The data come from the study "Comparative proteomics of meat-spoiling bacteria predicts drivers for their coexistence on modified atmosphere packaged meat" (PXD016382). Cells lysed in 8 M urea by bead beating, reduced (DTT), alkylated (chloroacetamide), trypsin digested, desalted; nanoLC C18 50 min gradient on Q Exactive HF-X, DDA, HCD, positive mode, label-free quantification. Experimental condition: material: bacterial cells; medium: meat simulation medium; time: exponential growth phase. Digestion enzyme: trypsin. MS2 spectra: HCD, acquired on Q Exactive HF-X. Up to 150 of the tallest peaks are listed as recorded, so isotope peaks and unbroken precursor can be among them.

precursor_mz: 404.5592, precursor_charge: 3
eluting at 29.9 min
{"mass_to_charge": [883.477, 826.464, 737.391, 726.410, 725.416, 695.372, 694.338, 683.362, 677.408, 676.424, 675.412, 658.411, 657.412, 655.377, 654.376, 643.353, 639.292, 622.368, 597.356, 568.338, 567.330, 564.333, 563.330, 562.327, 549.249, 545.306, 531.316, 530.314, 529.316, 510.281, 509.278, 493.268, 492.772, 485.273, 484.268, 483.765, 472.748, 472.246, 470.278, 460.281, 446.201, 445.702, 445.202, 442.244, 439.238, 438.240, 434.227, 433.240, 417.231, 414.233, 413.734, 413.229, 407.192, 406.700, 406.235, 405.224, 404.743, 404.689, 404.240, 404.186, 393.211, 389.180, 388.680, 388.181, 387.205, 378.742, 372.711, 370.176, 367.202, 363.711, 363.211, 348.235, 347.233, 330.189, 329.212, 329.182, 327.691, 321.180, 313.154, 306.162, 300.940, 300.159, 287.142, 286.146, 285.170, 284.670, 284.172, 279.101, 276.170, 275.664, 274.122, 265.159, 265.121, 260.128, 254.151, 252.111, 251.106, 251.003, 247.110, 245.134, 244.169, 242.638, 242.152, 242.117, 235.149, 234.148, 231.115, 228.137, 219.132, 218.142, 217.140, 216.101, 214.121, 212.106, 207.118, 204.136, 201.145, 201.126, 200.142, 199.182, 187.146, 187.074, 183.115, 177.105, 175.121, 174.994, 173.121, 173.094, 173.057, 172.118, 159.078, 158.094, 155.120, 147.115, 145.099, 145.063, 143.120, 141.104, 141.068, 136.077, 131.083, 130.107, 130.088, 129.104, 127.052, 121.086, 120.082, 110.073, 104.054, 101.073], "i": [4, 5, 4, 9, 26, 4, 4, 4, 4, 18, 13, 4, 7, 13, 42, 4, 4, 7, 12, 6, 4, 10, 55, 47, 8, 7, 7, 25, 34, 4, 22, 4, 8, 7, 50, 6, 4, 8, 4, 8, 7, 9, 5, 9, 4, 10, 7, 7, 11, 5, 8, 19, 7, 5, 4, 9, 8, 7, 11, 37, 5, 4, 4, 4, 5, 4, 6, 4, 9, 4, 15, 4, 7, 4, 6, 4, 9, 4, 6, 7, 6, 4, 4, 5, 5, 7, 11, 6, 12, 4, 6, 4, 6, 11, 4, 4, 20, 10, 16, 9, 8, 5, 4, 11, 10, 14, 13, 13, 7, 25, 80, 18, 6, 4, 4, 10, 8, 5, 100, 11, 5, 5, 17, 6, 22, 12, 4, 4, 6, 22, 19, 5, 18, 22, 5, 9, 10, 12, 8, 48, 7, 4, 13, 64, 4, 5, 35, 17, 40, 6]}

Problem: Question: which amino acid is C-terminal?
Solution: Arginine, symbol R.

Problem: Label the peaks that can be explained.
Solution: 175.121 -> y1, 276.170 -> y2, 413.229 -> y3, 207.118 -> y3++, 484.268 -> y4, 242.638 -> y4++, 597.356 -> y5, 654.376 -> y6, 327.691 -> y6++, 725.416 -> y7, 363.211 -> y7++, 826.464 -> y8, 883.477 -> y9, 442.244 -> y9++, 492.772 -> y10++, 228.137 -> b2, 158.094 -> y1-NH3, 433.240 -> y9-H2O++, 483.765 -> y10-H2O++, 200.142 -> a2, 242.117 -> internal TGT-H2O, 242.152 -> internal AGI, 260.128 -> internal TGT, 110.073 -> H immonium, 201.145 -> a2 13C, 363.711 -> y7++ 13C, 414.233 -> y3 13C, 485.273 -> y4 13C, 655.377 -> y6 13C

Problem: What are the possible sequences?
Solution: NITGTAGIAHTR, 0.99

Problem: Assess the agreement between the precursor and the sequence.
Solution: That is an error of +11.5 ppm, since the calculated m/z is 404.5546.

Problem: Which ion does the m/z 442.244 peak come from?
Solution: At m/z 442.244 the ion is y9++, which denotes the last 9 residues (GTAGIAHTR), charge 2+.

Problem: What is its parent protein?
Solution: Glutamine--fructose-6-phosphate aminotransferase [isomerizing] (glmS, A0AB35G0H0, Leuconostoc gelidum), residues 63 to 74 (not unique: other genes encoding it, 2).

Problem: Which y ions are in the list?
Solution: y1, y2, y3, y4, y5, y6, y7, y8, y9 and y10.